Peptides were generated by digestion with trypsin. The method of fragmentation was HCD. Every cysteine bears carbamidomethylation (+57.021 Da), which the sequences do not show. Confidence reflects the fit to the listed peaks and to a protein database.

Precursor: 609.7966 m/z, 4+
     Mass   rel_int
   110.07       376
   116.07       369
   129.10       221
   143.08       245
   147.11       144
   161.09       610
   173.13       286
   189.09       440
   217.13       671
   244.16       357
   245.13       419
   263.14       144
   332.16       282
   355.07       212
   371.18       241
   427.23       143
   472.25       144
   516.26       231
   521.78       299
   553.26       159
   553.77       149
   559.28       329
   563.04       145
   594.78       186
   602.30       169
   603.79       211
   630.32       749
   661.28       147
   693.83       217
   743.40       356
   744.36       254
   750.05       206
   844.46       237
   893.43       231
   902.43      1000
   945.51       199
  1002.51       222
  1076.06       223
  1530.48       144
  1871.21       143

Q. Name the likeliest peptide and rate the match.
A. STPFSIPSHHSDTPTTLASHSTK
Probability: 99%
Close rivals: none close

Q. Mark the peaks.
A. Imm-H at 110.07, y2-NH3++ at 116.07, y1-H2O at 129.10, y1 at 147.11, a2 at 161.09, b2 at 189.09, PF-CO internal at 217.13, PF internal at 245.13, PFS internal at 332.16, y4 at 472.25, y10++ at 521.78, y5 at 559.28, y6 at 630.32, y7 at 743.40, y21+++ at 750.05, y8 at 844.46, y17-H2O++ at 893.43, y17++ at 902.43, y9 at 945.51, y19++ at 1002.51

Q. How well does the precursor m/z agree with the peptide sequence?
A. Calculation gives m/z 609.8002, hence an error of -5.9 ppm.